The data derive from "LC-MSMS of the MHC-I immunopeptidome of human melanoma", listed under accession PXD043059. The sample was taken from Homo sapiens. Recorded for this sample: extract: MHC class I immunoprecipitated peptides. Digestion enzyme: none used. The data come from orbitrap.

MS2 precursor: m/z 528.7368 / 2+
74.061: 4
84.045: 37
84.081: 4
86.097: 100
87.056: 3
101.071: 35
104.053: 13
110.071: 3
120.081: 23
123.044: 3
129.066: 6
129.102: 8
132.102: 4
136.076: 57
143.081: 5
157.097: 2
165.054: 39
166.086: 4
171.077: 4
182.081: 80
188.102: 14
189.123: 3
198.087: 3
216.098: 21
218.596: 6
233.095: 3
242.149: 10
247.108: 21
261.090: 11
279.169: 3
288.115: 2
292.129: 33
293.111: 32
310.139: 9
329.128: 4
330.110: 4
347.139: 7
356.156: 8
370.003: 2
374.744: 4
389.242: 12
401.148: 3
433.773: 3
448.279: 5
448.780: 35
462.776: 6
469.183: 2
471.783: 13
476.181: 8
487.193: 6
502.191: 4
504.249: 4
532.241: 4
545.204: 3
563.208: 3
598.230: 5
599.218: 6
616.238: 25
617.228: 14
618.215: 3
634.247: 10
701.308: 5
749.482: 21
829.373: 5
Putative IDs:
1) NTMESALQY 99%
Modifications: none
Molecular formula: C44H69N11O17S
Calculated monoisotopic mass: 1055.4594 Da
Error: -0.3 ppm
Matched intensity: 65%
Bond coverage: 7 of 8
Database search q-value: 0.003
From protein: Cysteine--tRNA ligase, cytoplasmic (CARS1, P49589)
Position in protein: 447-455
Organism: Homo sapiens
Order not fixed by the main ion series: N1-T2
Peak assignments:
| m/z | ion |
|---|---|
| 86.097 | imm. L/I |
| 182.081 | y1 |
| 136.076 | imm. Y |
| 84.045 | imm. E-H2O |
| 101.071 | imm. Q |
| 292.129 | y2-H2O |
| 293.111 | y2-NH3 |
| 616.238 | b6-H2O |
| 216.098 | b2 |
| 188.102 | a2 |
| 617.228 | b6-NH3 |
| 104.053 | imm. M |
| 261.090 | internal-ME |
| 634.247 | b6 |
| 242.149 | internal-LQ |
| 310.139 | y2 |
| 476.181 | b4 |
| 347.139 | b3 |
| 330.110 | b3-NH3 |
| 74.061 | imm. T |
| 329.128 | b3-H2O |
| 233.095 | internal-TM |
| 198.087 | b2-H2O |
| 563.208 | b5 |
| 87.056 | a1 |
| 545.204 | b5-H2O |